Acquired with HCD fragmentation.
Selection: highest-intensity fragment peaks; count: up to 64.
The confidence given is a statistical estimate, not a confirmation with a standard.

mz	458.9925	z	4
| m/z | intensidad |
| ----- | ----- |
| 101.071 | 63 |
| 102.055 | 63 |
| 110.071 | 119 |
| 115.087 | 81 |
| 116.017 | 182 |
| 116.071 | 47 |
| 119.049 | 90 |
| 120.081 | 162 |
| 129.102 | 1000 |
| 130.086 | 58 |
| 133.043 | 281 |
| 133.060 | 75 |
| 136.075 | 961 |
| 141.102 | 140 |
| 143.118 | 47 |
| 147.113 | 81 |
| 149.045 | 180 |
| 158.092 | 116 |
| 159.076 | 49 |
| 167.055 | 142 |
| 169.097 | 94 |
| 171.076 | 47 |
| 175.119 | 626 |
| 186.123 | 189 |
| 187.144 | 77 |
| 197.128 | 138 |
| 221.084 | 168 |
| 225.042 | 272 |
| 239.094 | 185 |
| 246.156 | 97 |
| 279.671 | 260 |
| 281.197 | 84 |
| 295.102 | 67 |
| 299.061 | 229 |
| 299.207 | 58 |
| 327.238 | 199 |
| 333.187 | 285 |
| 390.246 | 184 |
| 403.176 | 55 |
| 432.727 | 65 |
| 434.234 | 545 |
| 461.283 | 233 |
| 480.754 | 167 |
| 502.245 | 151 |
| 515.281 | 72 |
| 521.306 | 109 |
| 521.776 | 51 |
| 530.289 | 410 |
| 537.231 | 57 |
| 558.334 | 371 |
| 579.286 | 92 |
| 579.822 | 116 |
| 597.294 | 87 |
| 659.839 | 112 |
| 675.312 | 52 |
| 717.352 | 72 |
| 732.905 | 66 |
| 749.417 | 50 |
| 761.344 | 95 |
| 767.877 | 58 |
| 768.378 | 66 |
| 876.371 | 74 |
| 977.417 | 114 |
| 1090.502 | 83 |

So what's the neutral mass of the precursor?
The m/z less the proton mass (1.00728), all multiplied by 4, is 1831.941 Da.

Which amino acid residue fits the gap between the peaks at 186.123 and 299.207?
The observed gap, 113.084, agrees with the residue mass of leucine or isoleucine (L/I), 113.084.

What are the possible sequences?
1. GKLTDC(cam)VVMRDPASKR: 99%

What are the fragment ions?
133.043 is immonium C(cam), 141.102 is b3-H2O(2+), 158.092 is y1-NH3, 169.097 is b2-NH3, 175.119 is y1, 186.123 is b2, 279.671 is y5(2+), 281.197 is b3-H2O, 299.207 is b3, 390.246 is y3, 403.176 is internal MRD, 461.283 is y4, 480.754 is y8(2+), 502.245 is internal VMRD, 515.281 is b5, 521.776 is y9-NH3(2+), 530.289 is y9(2+), 558.334 is y5, 579.822 is y10(2+), 659.839 is y11(2+), 675.312 is b6, 717.352 is y12(2+), 767.877 is y13(2+), 768.378 is y13(2+) isotope